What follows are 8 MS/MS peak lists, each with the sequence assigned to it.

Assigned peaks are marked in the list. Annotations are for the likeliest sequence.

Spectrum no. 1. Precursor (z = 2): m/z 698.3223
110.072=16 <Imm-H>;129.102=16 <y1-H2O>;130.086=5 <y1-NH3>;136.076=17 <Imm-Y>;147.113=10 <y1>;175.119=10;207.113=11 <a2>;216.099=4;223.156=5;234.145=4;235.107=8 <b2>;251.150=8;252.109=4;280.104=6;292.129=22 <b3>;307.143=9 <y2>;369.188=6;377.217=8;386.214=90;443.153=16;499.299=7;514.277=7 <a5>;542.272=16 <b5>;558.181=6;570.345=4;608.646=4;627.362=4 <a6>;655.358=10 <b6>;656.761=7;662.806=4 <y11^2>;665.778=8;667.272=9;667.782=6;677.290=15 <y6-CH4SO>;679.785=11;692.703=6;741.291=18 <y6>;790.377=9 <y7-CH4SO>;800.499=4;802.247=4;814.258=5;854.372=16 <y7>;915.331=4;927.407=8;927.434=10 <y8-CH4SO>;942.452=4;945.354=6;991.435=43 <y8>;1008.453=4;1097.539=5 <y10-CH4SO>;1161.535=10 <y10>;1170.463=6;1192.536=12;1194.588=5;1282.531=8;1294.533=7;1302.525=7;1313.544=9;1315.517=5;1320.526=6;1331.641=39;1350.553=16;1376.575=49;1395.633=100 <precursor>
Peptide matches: {"AYGIHLGTEM(ox)C(cam)K": "near certain"}

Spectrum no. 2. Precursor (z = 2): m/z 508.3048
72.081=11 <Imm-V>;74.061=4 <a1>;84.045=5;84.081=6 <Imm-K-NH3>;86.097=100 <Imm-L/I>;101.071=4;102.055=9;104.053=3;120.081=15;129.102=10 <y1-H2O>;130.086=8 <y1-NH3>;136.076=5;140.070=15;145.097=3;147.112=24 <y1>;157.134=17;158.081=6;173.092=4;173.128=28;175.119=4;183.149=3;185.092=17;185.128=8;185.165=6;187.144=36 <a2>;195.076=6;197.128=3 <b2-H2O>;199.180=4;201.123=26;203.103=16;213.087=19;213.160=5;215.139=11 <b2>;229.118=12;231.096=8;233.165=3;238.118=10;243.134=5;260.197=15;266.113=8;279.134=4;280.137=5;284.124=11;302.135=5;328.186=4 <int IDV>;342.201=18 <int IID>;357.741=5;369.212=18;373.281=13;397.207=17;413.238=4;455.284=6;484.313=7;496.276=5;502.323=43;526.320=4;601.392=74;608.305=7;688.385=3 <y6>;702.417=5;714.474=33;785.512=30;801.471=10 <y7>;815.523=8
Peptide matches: {"TIIDVIVDK": "very likely"}

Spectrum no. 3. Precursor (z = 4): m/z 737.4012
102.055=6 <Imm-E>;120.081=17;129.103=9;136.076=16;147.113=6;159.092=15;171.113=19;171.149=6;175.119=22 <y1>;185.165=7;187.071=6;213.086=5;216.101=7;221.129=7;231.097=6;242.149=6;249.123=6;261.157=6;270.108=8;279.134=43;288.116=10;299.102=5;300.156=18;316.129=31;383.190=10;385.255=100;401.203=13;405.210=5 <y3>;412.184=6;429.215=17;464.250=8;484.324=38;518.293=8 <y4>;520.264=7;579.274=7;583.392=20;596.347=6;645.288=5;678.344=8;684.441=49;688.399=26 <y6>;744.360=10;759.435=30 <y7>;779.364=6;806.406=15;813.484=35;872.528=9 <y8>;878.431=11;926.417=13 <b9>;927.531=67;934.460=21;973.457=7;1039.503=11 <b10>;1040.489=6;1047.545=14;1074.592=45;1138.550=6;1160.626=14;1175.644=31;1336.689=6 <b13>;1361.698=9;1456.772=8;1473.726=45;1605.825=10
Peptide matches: {"SMTQHNVGALVVVKPGEQQALAGIITER": "very likely"}

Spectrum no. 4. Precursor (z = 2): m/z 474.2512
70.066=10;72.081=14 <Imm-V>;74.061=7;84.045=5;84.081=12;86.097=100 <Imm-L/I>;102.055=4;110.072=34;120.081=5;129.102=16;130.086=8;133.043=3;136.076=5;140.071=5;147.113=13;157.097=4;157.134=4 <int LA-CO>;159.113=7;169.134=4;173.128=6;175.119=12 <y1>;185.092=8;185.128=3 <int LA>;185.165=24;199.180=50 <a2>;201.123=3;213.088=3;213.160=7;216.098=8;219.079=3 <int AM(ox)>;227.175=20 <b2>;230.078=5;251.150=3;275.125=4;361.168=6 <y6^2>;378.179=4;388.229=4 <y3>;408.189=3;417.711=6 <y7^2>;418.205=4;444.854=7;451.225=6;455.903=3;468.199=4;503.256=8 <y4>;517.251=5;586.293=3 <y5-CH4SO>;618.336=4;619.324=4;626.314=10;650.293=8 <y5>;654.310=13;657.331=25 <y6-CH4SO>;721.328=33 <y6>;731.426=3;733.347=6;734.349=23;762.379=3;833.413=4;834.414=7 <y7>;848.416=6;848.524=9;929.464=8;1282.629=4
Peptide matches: {"ILAM(ox)DVNR": "near certain"}

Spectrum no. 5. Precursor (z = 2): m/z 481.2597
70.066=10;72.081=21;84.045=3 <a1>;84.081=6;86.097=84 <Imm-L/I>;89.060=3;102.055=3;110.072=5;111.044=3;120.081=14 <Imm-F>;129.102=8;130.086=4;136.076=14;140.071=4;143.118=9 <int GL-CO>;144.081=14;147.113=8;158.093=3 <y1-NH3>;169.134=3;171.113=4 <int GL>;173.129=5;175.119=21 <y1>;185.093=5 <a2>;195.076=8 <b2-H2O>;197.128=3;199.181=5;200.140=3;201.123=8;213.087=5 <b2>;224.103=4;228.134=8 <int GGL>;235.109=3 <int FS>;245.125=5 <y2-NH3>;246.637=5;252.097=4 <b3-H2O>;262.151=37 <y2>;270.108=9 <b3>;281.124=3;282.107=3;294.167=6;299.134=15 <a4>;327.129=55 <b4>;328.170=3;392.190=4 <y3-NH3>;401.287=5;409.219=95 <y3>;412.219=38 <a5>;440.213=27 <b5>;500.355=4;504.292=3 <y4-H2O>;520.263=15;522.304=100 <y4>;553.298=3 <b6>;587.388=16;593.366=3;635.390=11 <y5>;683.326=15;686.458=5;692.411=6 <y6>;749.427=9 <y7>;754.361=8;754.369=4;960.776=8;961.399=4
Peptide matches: {"(pyro)-QTGGLLFSR": "near certain"}

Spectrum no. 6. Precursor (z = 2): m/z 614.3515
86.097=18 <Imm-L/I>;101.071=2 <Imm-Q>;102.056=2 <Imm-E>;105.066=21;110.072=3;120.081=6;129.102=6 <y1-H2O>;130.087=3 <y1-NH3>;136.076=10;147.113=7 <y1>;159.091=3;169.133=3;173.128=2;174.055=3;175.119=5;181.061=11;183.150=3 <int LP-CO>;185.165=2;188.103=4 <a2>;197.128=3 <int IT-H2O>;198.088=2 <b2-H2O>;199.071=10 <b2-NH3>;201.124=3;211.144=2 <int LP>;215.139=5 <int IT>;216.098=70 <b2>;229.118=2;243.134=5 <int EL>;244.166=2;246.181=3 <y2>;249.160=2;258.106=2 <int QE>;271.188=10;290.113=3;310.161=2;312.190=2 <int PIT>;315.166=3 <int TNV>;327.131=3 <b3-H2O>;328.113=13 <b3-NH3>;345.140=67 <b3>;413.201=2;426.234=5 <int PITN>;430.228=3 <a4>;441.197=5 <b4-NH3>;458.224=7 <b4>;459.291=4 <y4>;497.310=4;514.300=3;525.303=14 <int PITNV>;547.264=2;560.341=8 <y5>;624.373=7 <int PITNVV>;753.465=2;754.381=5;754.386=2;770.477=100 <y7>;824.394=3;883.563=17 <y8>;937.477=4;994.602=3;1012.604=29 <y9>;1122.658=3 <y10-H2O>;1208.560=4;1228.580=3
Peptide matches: {"SQELPITNVVK": "near certain"}

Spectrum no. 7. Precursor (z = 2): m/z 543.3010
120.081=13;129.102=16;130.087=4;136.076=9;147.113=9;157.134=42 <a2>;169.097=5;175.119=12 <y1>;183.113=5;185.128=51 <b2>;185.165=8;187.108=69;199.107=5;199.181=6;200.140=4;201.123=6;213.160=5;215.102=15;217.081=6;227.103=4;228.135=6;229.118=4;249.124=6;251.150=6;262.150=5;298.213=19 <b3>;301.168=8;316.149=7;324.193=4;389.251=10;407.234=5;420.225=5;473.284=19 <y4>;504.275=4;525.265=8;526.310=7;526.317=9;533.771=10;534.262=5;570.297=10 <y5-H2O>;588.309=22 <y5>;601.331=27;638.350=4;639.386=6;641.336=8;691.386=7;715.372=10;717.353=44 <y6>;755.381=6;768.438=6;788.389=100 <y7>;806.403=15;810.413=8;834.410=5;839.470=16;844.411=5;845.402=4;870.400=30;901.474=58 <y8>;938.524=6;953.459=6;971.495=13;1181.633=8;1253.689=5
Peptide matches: {"ALIAEDGIQR": "near certain"}

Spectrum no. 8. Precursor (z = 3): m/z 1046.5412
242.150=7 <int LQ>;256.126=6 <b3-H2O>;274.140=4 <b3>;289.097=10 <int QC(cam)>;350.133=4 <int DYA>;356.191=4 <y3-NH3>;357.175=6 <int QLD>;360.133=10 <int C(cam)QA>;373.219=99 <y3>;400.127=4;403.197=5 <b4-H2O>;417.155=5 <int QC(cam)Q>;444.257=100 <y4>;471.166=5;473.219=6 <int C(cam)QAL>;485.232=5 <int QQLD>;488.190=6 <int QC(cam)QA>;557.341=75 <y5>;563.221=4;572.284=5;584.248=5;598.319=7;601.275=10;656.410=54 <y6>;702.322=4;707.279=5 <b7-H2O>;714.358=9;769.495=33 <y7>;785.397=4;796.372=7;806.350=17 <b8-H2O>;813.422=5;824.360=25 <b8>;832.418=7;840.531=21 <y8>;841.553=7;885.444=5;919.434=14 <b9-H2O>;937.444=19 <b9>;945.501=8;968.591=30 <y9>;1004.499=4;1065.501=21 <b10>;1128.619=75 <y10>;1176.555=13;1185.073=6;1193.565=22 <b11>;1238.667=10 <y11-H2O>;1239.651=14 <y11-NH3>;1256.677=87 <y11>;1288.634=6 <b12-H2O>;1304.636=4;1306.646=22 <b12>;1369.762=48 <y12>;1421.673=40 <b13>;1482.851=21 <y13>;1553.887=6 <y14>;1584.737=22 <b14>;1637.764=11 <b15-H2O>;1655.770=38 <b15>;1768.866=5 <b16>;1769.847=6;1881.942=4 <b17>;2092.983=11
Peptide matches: {"TATFC(cam)SGVLQQLDYALLQC(cam)QALVLAPTR": "near certain"}

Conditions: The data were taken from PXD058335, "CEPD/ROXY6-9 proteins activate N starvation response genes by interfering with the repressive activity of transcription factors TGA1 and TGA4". The biological material was derived from Arabidopsis thaliana. Proximity labeling (TurboID) was used to identify proteins near the glutaredoxin-like protein ROXY9/CEPD in Arabidopsis roots, to understand how CEPDs activate nitrogen starvation response genes through TGA1/TGA4 transcription factors. Roots from UBQ10:HA2-TurboID-ROXY9 lines (cepd quadruple mutant background) and a UBQ10:HA2-TurboID control line, grown under full-nutrition or full-to-low nitrogen transfer regimes, were biotin-labeled in 4 independent experiments. The peptides result from digestion with trypsin. Instrument = Q Exactive HF. Processing: isotope clusters collapsed and converted to charge 1; other peaks left as measured.